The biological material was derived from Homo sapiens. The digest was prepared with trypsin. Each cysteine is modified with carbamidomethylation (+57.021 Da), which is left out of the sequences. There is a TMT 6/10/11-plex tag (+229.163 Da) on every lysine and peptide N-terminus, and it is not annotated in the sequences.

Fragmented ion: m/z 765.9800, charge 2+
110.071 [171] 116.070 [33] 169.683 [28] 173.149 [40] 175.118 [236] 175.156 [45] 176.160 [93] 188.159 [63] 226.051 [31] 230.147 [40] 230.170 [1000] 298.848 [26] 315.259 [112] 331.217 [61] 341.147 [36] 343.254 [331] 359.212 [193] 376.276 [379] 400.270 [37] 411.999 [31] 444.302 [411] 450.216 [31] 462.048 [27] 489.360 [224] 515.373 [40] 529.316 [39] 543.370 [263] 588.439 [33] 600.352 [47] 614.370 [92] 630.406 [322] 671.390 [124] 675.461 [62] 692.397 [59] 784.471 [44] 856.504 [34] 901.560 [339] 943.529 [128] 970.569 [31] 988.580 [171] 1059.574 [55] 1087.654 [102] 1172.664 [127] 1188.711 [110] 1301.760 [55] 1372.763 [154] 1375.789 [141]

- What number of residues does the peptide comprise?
  Residue count: 10.

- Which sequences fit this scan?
  LTVSPESVLK (99%)

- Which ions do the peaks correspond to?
  230.170 (intact tag), 444.302 (b2), 376.276 (y1), 901.560 (y6), 343.254 (b1), 630.406 (b4), 543.370 (b3), 489.360 (y2), 988.580 (y7), 943.529 (b7), 315.259 (a1), 1188.711 (y9), 1087.654 (y8), 675.461 (y4), 515.373 (a3), 856.504 (b6), 970.569 (y7-H2O)